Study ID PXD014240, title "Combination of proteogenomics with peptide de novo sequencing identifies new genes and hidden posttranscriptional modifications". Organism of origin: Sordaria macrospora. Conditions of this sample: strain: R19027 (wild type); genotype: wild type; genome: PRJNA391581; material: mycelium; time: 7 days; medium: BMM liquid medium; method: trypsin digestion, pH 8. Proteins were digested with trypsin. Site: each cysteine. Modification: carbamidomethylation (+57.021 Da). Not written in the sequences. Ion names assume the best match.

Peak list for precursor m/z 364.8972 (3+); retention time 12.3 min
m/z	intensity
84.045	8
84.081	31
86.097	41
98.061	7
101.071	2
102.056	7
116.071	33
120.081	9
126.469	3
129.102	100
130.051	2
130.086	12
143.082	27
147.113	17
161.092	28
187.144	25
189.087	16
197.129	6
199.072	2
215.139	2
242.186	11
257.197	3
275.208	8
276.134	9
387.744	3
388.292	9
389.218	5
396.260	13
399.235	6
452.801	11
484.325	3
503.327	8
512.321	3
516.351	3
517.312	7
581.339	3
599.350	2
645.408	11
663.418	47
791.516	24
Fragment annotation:
| m/z | ion |
|---|---|
| 84.045 | immonium Q-NH3 |
| 84.081 | immonium K-NH3 |
| 86.097 | immonium L/I |
| 101.071 | immonium Q |
| 120.081 | immonium F |
| 129.102 | y(1)-H2O |
| 130.086 | y(1)-NH3 |
| 147.113 | y(1) |
| 161.092 | a(2) |
| 187.144 | int. TI-CO |
| 189.087 | b(2) |
| 197.129 | int. TI-H2O |
| 215.139 | int. TI |
| 242.186 | int. IK |
| 257.197 | y(2)-H2O |
| 275.208 | y(2) |
| 276.134 | int. FQ |
| 387.744 | y(6)-NH3(2+) |
| 388.292 | y(3) |
| 389.218 | int. FQL |
| 396.260 | y(6)(2+) |
| 452.801 | y(7)(2+) |
| 503.327 | y(8)(2+) |
| 516.351 | y(4) |
| 517.312 | int. IKFQ |
| 663.418 | y(5) |
| 791.516 | y(6) |
Candidate peptides:
1. STIKFQLKK [99%]
Monoisotopic mass: 1091.6703 Da; Mass error: -0.5 ppm; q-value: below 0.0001; From protein: Ribosomal protein (SMACR_06705, A0A8S8ZX73); Measured neutral mass: 1091.670 Da; Residues whose order the peaks leave open: none